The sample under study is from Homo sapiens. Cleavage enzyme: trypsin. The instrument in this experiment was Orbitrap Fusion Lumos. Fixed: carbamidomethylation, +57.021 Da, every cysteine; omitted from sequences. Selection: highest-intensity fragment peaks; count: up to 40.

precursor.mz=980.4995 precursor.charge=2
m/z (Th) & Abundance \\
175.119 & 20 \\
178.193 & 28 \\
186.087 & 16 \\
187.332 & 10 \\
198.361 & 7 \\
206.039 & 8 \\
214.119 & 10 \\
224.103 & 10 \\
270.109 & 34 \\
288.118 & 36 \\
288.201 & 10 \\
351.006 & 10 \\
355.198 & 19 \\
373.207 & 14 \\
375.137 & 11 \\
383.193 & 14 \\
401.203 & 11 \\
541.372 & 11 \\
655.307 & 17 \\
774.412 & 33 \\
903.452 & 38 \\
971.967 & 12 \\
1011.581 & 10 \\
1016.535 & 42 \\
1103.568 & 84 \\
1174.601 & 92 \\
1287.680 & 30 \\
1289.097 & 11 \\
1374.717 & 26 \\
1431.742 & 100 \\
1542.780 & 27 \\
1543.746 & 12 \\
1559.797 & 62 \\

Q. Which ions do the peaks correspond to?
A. y1 at 175.119, internal QG at 186.087, b3-H2O at 270.109, b3 at 288.118, y2 at 288.201, a4 at 373.207, b4-H2O at 383.193, b4 at 401.203, b7-H2O at 655.307, y7 at 774.412, y8 at 903.452, y9 at 1016.535, y10 at 1103.568, y11 at 1174.601, y12 at 1287.680, y13 at 1374.717, y14 at 1431.742, y15-NH3 at 1542.780, y15 at 1559.797

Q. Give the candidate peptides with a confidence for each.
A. ESAIQGSLASLEAEQASIR (confidence 0.99)

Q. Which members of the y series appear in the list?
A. y1, y2, y7, y8, y9, y10, y11, y12, y13, y14 and y15.

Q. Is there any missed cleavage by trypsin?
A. No site was missed.